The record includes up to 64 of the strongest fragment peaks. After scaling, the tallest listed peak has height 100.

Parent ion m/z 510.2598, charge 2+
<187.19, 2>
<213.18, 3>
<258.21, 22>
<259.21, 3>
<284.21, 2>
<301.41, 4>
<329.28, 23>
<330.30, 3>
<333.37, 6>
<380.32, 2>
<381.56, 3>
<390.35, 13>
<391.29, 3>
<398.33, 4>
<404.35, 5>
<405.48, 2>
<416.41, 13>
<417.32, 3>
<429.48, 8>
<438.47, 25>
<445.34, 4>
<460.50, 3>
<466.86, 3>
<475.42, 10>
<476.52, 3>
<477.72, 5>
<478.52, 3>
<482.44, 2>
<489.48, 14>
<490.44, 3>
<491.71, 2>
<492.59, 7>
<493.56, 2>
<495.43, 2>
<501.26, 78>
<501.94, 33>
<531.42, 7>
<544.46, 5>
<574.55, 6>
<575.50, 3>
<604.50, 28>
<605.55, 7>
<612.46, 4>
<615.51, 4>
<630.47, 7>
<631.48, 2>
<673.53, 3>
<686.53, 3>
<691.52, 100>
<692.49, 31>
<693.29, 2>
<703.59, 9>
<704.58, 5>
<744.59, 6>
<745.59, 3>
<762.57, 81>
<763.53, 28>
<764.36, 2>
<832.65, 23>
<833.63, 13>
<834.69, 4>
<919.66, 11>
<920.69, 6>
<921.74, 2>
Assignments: {"y3": 390.35, "y4": 489.48, "y5": 604.50, "y6": 691.52, "y7": 762.57, "y8++": 438.47, "y9++": 466.86, "b3": 258.21, "b4": 329.28, "b5": 416.41, "b6": 531.42, "b7": 630.47, "y6-H2O": 673.53, "b5-H2O": 398.33, "b7-H2O": 612.46, "a4": 301.41, "parent-H2O++": 501.26, "y3 13C": 391.29, "b5 13C": 417.32, "y4 13C": 490.44, "y5 13C": 605.55, "b7 13C": 631.48, "y6 13C": 692.49, "y7 13C": 763.53}
First choice: SGLASDVNTR, 0.99
Modifications: none | Chemical formula: C40H70N14O17 | Error: +0.7 ppm | Precursor neutral mass: 1018.505 Da | Residues whose order the peaks leave open: N8-R10

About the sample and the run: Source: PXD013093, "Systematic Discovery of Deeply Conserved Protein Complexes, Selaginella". The material is from Selaginella moellendorffii. Sample details: run type: fraction series; material: green tissue; extract: native protein extract, size exclusion chromatography; fraction: SEC fraction 23. Peptides were produced with trypsin as the protease. The instrument in this experiment was Orbitrap Fusion Lumos. The fragment scans are low resolution (about ±0.5 m/z).